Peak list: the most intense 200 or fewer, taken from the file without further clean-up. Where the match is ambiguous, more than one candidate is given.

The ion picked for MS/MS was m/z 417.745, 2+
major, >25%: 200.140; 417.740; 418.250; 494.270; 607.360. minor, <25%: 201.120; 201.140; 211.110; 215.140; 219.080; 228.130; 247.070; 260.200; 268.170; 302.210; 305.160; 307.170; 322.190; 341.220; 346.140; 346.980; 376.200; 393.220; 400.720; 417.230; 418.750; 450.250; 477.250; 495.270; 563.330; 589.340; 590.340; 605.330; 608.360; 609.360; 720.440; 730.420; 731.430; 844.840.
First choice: NILTAFR
Certainty: 0.99
Monoisotopic mass: 833.4759 Da
Share of listed intensity explained: 60%
Bonds covered: 5 of 6
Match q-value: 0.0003
Source protein: Endoplasmic reticulum resident protein 29 (Erp29, P52555)
Species: Rattus norvegicus
Neutral mass: 833.475 Da
Termini: one end was not made by the enzyme
Residues the ladder does not order: F6-R7
Peak identities: 607.360 is y5, 200.140 is a2, 494.270 is y4, 608.360 is y5 isotope, 228.130 is b2, 305.160 is y2-NH3, 495.270 is y4 isotope, 393.220 is y3, 589.340 is y5-H2O, 376.200 is y3-NH3, 322.190 is y2, 477.250 is y4-NH3, 590.340 is y5-H2O isotope, 341.220 is b3, 609.360 is y5 2nd isotope, 720.440 is y6, 215.140 is int LT, 211.110 is b2-NH3

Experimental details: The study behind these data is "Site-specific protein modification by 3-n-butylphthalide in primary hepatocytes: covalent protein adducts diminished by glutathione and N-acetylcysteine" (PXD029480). Species: Rattus norvegicus. The study compares the hepatotoxicity of 3-n-butylphthalide and its major metabolites in primary human and rat hepatocytes, and maps covalent protein adducts formed by the reactive metabolite 3-OH-NBP. It also tests whether glutathione or N-acetylcysteine reduces these adducts. The single deposited run appears to be a control sample from rat hepatocytes. The digesting enzyme was trypsin. Instrument = Q Exactive HF-X.